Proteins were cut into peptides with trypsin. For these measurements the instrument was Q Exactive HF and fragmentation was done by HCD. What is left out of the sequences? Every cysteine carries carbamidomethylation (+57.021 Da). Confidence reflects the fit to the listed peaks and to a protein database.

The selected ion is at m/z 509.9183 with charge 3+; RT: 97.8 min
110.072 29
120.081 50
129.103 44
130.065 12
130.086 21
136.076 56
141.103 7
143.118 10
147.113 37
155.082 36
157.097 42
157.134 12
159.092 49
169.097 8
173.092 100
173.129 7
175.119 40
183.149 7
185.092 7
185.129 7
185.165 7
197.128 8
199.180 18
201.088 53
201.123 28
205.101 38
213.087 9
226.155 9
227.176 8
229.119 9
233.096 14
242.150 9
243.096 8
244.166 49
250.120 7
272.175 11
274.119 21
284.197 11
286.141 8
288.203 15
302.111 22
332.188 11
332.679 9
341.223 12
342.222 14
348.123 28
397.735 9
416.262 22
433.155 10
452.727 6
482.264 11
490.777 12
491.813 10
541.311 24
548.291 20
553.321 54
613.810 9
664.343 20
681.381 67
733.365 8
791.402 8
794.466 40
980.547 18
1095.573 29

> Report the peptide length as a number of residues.
12 residues long.

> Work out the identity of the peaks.
  175.119 y1 +R
  288.203 y2 +I
  416.262 y3 +Q
  553.321 y4 +H
  681.381 y5 +Q
  794.466 y6 +I
  397.735 y6^2
  980.547 y7 +W
  490.777 y7^2
  1095.573 y8 +D
  548.291 y8^2
  613.810 y9^2 +M
  201.088 b2 +AE
  332.679 y5-NH3^2
  482.264 y7-NH3^2
  173.092 a2
  205.101 internal TM-CO
  233.096 internal TM
  242.150 internal IQ
  348.123 internal TMD
  433.155 internal MDW
  110.072 imm. H
  159.092 imm. W

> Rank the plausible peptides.
AETMDWIQHQIR
Estimated confidence: near certain, 99%

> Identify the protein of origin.
Not3 domain-containing protein (ntl-3, G5EFX8, Caenorhabditis elegans), residues 122 to 133.